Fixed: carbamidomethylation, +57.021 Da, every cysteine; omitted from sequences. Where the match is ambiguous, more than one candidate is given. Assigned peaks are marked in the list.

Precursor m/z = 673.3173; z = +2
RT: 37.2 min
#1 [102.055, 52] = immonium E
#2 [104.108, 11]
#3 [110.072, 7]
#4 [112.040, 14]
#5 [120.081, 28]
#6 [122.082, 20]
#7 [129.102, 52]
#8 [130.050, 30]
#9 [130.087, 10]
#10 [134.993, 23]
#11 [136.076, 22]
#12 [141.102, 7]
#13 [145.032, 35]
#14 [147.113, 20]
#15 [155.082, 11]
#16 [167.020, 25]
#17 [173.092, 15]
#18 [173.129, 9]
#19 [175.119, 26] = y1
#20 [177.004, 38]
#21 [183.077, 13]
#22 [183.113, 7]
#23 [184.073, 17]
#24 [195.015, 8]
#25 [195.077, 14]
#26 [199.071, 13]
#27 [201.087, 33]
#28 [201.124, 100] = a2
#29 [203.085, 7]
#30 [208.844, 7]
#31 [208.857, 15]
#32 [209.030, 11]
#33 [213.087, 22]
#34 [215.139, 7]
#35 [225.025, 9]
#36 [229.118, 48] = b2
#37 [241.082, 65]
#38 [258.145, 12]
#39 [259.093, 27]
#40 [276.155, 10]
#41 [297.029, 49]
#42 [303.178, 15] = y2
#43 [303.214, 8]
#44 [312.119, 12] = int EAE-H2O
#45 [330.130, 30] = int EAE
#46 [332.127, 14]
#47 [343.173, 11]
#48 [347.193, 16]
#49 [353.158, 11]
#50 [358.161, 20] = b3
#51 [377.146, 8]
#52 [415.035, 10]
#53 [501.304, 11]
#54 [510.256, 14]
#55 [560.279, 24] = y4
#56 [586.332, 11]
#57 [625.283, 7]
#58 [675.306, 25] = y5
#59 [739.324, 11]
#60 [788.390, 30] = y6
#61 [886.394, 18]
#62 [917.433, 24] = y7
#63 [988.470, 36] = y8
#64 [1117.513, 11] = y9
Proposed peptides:
1. DLEAELDQEQR | 0.99
PTMs: none
Precursor error: +3.2 ppm
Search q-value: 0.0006
Neutral mass: 1344.620 Da

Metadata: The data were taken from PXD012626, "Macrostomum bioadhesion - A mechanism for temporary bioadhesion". This one is from Macrostomum lignano. The sample: strain: DV1. Digestion was done with trypsin. Fragmentation: HCD; instrument: Q Exactive.